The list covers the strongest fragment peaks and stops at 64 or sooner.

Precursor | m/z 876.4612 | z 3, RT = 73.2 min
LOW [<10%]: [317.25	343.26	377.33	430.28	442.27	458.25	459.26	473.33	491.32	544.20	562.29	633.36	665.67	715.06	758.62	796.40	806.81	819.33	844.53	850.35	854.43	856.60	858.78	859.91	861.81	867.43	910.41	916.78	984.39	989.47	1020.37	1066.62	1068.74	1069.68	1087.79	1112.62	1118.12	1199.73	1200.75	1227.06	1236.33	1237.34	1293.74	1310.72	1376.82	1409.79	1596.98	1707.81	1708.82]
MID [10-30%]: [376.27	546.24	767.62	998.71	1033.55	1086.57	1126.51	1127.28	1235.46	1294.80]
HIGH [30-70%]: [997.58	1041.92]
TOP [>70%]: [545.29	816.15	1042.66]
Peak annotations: y(1) (376.27), y(1) 13C (377.33), b(2) (430.28), y(2)-H2O (473.33), y(2) (491.32), b(3) (545.29), b(3) 13C (546.24), y(3) (562.29), y(4) (633.36), b(11)++ (715.06), b(12)++ (758.62), y(5) (796.40), b(13)++ (816.15), b(6)-H2O (867.43), y(6) (910.41), y(7) (997.58), y(7) 13C (998.71), y(17)++ (1041.92), y(8) (1112.62), b(19)++ (1126.51), y(9) (1199.73), y(9) 13C (1200.75)
Putative peptide: [TMT6plex]-SLDPSRPVTFVSN[Deamidated]SNYAADK[TMT6plex] - fairly high, 90%; [TMT6plex]-SLDPSRPVTFVSNSN[Deamidated]YAADK[TMT6plex] - very low, 10%
These differ only in where the modification sits.
Mods: a TMT 6/10/11-plex tag on the N-terminus, deamidation on N13 and a TMT 6/10/11-plex tag on K20
Chemical formula: C110[13C]8H185N27[15N]2O38
Calculated mass: 2626.3644 Da
Share of listed intensity explained: 57%
Bond coverage: 11 of 19
Organism: Homo sapiens
Residues whose order the peaks leave open: S1-L2, P4-V11

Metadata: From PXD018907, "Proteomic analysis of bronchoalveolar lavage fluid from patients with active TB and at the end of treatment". Organism of origin: Homo sapiens. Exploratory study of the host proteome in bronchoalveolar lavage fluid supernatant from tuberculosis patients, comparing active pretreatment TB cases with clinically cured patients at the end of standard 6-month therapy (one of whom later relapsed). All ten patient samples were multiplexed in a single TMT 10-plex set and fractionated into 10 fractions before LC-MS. The protease here was trypsin. Setup: Orbitrap Fusion Lumos, CID. Low-resolution MS/MS; allow 0.5 m/z on fragment masses.